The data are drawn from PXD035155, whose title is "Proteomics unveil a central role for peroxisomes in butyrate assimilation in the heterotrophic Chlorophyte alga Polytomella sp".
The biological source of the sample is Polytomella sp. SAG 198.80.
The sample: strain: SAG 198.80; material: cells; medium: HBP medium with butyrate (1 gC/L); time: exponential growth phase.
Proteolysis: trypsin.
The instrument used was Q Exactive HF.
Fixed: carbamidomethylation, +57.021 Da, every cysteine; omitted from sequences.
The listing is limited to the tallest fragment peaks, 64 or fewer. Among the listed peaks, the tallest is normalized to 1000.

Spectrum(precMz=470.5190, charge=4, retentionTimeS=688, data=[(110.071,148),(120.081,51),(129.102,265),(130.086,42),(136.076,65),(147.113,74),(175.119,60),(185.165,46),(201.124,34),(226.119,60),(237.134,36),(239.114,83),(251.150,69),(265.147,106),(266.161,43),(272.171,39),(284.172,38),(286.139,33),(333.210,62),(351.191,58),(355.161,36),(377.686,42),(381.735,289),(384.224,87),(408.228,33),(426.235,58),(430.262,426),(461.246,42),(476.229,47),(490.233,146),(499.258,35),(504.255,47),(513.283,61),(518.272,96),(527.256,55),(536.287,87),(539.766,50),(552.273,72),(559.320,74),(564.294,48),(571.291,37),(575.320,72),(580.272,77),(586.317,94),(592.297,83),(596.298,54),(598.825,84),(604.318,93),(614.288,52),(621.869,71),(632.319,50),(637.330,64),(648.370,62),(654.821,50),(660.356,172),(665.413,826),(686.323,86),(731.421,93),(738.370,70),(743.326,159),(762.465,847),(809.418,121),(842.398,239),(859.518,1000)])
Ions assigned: 859.518 y8, 762.465 y7, 665.413 y6, 430.262 y8^2, 381.735 y7^2, 129.102 y1-18, 110.071 imm H, 518.272 b5-18, 536.287 b5, 384.224 int. PSAK, 598.825 b12-18^2, 239.114 int. HT, 147.113 y1, 621.869 y12^2, 251.150 int. IH, 637.330 b6, 333.210 y6^2, 130.086 y1-17, 286.139 b3
Candidates, best first: {"GDIIHTPSAKPPPARPPK": 0.90}
Formula: C85H139N25O23 | Precursor error: -0.4 ppm | Explained intensity: 60% | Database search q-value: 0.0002 | From protein: Probable methylthioribulose-1-phosphate dehydratase (PPAR00522_LOCUS7023, A0A7S0YHE9) | Protein positions: 64-81